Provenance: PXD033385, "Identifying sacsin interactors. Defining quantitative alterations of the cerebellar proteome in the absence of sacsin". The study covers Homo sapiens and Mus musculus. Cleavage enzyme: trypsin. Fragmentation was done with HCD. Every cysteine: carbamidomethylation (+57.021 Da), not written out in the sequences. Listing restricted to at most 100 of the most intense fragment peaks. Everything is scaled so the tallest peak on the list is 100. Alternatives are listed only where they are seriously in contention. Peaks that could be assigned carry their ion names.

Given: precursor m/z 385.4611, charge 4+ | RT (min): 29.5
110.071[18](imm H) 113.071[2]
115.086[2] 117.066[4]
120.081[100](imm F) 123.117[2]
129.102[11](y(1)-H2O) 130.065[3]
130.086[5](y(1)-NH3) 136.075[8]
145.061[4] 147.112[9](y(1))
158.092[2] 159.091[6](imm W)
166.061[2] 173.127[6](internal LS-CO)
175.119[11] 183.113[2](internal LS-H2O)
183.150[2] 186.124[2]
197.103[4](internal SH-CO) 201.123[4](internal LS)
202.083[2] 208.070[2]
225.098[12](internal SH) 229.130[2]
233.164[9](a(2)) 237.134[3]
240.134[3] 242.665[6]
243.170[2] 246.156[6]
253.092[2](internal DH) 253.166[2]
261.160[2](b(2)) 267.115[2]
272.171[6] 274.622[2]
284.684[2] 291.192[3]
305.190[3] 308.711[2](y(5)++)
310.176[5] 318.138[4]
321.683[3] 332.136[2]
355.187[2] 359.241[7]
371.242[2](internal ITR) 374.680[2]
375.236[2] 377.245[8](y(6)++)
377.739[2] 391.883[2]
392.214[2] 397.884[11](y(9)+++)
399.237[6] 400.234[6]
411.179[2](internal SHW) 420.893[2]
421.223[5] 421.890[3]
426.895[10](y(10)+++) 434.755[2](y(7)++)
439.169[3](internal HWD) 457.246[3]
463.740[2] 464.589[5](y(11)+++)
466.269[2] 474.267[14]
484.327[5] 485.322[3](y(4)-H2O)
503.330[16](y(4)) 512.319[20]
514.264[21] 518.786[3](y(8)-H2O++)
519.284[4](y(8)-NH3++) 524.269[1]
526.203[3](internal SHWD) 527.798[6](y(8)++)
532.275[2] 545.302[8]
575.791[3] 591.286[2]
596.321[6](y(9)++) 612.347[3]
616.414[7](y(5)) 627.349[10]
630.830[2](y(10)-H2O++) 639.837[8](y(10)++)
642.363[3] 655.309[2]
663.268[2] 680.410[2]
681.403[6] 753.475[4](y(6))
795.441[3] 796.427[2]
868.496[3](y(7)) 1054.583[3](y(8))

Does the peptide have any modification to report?
No, none.

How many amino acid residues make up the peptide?
12 residues long.

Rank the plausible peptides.
1. FLSHWDHITRVK | 0.99

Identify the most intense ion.
Peak m/z 120.081 -> imm F: the immonium ion of phenylalanine.